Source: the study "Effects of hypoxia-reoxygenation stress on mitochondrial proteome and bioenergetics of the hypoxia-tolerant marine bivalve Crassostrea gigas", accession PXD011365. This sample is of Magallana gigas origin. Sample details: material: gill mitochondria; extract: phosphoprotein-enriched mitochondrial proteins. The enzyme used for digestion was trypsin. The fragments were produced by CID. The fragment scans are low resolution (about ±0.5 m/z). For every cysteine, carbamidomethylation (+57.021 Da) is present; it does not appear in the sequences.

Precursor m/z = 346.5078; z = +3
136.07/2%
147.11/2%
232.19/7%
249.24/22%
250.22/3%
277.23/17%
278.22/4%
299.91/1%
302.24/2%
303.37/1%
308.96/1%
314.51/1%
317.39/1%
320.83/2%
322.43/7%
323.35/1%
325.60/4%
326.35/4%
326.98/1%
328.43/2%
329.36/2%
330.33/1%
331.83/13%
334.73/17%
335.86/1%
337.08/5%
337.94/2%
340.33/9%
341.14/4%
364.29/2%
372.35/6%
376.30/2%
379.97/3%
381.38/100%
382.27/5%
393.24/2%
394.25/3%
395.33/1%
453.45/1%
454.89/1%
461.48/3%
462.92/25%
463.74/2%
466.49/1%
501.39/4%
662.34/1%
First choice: LYVGSM[+15.9949]HSK 35% / KMDGNPTFK 30%
More than one peptide fits the precursor and some of the fragments.
Observed mass: 1036.502 Da
Identified fragments, assuming the first: 136.07: Y immonium, 249.24: a2+, 277.23: b2+, 331.83: y6++, 381.38: y7++, 462.92: y8++